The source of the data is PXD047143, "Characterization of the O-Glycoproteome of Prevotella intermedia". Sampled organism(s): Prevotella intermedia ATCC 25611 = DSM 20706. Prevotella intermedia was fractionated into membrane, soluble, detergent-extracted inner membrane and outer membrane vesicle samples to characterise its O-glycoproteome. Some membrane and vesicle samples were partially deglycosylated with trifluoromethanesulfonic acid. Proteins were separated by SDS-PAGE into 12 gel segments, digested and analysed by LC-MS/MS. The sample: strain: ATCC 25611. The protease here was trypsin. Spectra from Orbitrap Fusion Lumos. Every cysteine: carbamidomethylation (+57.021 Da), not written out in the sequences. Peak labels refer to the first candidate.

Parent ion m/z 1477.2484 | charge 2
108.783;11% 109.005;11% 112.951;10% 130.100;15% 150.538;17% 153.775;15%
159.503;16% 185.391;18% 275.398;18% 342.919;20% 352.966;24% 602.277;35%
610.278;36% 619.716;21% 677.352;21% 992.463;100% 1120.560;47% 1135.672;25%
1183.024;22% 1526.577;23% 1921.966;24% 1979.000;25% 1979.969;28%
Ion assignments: 610.278 (y(4)); 992.463 (y(8)); 1120.560 (y(9) +K); 1921.966 (y(16)); 1979.000 (y(17) +G); 602.277 (b(6))
Proposed peptide: NASTLDIIFGPLYSNQVKPLGDFCQR [possible, 60%] or other [possible, 40%]
Observed mass: 2952.482 Da